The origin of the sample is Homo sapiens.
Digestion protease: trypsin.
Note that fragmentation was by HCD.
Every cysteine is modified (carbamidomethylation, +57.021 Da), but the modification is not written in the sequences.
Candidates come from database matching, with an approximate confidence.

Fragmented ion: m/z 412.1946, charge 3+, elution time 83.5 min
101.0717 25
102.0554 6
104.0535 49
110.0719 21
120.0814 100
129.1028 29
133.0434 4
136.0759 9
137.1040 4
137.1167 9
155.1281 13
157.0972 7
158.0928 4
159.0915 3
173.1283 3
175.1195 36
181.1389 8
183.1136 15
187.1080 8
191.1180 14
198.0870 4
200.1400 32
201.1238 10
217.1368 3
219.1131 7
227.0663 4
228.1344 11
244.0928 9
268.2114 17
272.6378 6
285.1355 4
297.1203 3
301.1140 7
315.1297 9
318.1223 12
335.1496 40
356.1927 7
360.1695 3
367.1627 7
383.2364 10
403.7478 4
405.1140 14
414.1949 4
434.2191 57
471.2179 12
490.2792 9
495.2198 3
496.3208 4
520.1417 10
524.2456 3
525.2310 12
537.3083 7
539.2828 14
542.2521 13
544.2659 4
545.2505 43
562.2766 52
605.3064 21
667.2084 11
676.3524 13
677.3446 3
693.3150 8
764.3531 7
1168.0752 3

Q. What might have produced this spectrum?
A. NLQDAMQVCR - 0.99

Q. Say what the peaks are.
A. 175.1195 -> y1 | 335.1496 -> y2 | 434.2191 -> y3 | 562.2766 -> y4 | 693.3150 -> y5 | 764.3531 -> y6 | 228.1344 -> b2 | 356.1927 -> b3 | 471.2179 -> b4 | 542.2521 -> b5 | 158.0928 -> y1-NH3 | 318.1223 -> y2-NH3 | 544.2659 -> y4-H2O | 545.2505 -> y4-NH3 | 495.2198 -> y8-H2O++ | 524.2456 -> b5-H2O | 525.2310 -> b5-NH3 | 200.1400 -> a2 | 244.0928 -> QD internal | 315.1297 -> QDA internal | 101.0717 -> imm Q | 104.0535 -> imm M | 133.0434 -> imm C(cam)